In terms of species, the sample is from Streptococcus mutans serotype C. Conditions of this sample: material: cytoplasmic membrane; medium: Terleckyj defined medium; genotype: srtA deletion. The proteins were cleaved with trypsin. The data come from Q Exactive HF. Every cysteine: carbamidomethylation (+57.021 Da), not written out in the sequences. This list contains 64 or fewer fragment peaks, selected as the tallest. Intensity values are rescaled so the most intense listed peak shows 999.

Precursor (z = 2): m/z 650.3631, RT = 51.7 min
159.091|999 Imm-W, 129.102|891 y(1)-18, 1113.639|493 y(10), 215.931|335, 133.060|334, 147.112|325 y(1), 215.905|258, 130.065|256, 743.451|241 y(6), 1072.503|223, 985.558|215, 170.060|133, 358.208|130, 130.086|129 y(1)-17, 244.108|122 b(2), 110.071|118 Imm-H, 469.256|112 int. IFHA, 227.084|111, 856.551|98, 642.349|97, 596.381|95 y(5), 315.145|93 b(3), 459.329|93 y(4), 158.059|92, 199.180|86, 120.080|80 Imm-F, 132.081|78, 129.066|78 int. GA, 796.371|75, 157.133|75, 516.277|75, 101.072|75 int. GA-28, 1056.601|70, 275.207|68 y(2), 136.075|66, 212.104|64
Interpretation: WGAEIFHALKK
Probability correct: 99%
Calculated monoisotopic mass: 1298.7135 Da | Mass error: -1.5 ppm | Intensity explained: 58% | Bonds covered: 8 of 10 | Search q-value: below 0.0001 | Measured neutral mass: 1298.712 Da